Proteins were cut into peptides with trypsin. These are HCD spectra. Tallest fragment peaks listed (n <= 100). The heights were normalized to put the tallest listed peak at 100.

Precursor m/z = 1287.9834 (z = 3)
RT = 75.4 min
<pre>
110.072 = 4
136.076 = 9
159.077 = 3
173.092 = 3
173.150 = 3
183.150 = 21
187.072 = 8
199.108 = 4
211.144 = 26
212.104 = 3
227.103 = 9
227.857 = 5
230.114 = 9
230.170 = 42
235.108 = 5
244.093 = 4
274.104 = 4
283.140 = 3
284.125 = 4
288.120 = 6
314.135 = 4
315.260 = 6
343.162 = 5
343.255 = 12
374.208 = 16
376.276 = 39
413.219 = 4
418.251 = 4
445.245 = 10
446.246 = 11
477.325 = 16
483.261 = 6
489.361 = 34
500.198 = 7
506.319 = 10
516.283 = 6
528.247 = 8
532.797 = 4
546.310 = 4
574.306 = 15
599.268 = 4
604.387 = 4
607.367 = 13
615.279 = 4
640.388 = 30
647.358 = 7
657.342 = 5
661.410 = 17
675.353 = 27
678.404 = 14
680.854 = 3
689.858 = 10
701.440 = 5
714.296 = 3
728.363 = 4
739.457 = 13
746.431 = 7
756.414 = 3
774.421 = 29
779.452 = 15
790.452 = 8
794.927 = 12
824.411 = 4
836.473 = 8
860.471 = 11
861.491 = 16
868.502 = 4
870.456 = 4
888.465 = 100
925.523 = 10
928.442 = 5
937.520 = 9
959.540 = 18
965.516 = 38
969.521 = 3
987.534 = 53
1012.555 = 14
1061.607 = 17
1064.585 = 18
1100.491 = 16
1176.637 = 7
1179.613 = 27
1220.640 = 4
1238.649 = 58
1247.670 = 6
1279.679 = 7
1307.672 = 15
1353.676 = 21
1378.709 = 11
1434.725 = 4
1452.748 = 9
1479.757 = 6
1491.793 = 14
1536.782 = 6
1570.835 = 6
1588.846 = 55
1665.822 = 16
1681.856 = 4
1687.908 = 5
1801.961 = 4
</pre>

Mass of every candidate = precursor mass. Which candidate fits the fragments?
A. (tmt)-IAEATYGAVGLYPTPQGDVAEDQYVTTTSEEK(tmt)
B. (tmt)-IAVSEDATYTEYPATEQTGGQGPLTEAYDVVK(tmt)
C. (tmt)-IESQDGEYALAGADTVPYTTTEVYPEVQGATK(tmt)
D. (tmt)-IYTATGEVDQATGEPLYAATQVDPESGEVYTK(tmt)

Candidate D: (tmt)-IYTATGEVDQATGEPLYAATQVDPESGEVYTK(tmt). The counts of b and y ions that match are 2 for A, 3 for B, 3 for C and 25 for D.

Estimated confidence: secure
Assignments: 136.076 (immonium Y), 212.104 (int. ATG-H2O), 230.114 (int. ATG), 230.170 (intact tag), 274.104 (int. ESG), 284.125 (int. GEP), 288.120 (int. TGE), 314.135 (int. PES), 315.260 (a1), 343.162 (int. VDQ), 343.255 (b1), 374.208 (int. PLY), 376.276 (y1), 445.245 (int. PLYA), 477.325 (y2), 500.198 (int. PESGE), 506.319 (b2), 516.283 (int. PLYAA), 599.268 (int. PESGEV), 607.367 (b3), 640.388 (y3), 678.404 (b4), 739.457 (y4), 779.452 (b5), 836.473 (b6), 868.502 (y5), 925.523 (y6), 937.520 (a7), 965.516 (b7), 1012.555 (y7), 1064.585 (b8), 1179.613 (b9), 1220.640 (y9-H2O), 1238.649 (y9), 1279.679 (a10), 1307.672 (b10), 1353.676 (y10), 1378.709 (b11), 1434.725 (y11-H2O), 1452.748 (y11), 1479.757 (b12), 1536.782 (b13), 1665.822 (b14), 1681.856 (y13)